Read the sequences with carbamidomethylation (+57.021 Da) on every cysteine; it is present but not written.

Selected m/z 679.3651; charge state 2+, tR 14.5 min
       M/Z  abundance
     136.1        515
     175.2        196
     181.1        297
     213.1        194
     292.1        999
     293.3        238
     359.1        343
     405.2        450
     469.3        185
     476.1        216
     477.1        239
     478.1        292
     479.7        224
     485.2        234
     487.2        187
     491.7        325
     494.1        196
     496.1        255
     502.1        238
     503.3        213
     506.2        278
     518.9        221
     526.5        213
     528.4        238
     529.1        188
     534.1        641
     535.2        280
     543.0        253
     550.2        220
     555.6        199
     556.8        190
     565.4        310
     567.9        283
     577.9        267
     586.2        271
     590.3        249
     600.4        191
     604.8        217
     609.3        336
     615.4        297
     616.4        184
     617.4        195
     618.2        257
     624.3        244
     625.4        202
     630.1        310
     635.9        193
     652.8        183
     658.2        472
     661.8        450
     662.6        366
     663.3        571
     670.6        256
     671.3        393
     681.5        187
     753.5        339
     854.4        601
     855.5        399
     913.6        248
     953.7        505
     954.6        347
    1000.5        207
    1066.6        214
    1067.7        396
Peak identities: 175.2 y1; 292.1 b2; 359.1 y3; 405.2 b3; 469.3 y4-18; 487.2 y4 or b4-17; 534.1 y9(2+); 624.3 y5; 670.6 p-18(2+); 671.3 p-17(2+); 753.5 y6; 854.4 y7; 855.5 y7 13C; 953.7 y8; 954.6 y8 13C; 1066.6 y9
Sequences that fit: {"YQIVTEHKPSR": 0.99}
Elemental formula: C60H96N18O18; Precursor mass error: +0.5 ppm; Intensity explained: 33%; Bonds covered: 7 of 10; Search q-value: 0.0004

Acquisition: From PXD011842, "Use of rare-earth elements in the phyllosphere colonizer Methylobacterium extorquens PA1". The sample was obtained from Methylorubrum extorquens PA1. Digestion protease: trypsin. The instrument was Orbitrap Fusion, and the fragmentation method was HCD. Fragments were measured at unit resolution, so match them within 0.5 m/z.